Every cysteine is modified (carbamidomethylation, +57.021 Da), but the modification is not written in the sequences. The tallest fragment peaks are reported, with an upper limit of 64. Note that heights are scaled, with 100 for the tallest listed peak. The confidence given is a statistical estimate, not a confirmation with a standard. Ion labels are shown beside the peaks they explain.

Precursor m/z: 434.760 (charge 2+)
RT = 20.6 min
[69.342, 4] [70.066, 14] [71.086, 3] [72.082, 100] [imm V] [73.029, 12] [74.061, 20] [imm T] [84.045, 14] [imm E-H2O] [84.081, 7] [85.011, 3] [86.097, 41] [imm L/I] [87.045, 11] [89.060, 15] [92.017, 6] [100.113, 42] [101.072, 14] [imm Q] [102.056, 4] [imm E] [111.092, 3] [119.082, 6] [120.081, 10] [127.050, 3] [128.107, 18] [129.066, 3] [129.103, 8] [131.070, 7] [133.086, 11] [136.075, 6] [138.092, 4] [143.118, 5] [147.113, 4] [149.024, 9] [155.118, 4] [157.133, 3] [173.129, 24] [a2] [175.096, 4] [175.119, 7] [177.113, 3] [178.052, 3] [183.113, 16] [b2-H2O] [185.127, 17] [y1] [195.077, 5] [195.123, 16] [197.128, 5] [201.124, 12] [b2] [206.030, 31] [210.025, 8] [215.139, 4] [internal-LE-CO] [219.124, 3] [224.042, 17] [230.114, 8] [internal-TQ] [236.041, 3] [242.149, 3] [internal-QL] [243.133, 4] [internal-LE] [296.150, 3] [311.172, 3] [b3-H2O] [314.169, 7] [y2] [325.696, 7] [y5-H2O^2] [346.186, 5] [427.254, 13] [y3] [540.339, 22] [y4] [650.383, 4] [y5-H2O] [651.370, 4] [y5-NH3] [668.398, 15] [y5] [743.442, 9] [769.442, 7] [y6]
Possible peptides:
* VTQLLER[Label:13C(6)15N(4)] 99%
Modifications: a heavy SILAC label on R7
Theoretical neutral mass: 867.5053 Da
Intensity explained: 51%
Observed mass: 867.505 Da
Order taken from the database: none

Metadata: Species sampled: Mus musculus. Experimental condition: strain: C2C12; material: differentiated myotubes, mitochondrial fraction; treatment: pulsed SILAC heavy arginine and lysine; time: 7 hours labelling. Peptides were generated by digestion with trypsin. The fragmentation method was HCD, and the measurements were made on Q Exactive.